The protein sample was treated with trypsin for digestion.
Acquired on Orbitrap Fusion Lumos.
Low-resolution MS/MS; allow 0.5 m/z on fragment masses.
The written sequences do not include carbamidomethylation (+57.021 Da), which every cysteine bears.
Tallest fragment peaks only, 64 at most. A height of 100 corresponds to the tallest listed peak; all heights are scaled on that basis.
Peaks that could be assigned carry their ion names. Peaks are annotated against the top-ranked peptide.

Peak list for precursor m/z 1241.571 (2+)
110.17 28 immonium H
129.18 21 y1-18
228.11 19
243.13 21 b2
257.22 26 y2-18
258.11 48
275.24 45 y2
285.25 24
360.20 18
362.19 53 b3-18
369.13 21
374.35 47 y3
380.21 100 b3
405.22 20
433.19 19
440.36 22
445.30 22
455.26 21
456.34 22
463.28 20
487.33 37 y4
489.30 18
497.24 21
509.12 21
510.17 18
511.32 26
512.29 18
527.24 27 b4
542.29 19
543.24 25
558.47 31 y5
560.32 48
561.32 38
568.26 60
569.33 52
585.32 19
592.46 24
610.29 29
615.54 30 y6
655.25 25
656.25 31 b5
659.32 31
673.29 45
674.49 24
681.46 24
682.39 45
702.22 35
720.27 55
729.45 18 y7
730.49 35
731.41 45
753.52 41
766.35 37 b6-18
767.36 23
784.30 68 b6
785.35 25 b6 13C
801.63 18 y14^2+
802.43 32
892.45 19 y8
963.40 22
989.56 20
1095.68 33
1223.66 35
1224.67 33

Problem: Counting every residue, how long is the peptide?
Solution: 21 residues in total.

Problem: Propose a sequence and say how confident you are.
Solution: ELHM[+15.9949]EQPGDYCITYNGALVQK (prob. 0.99)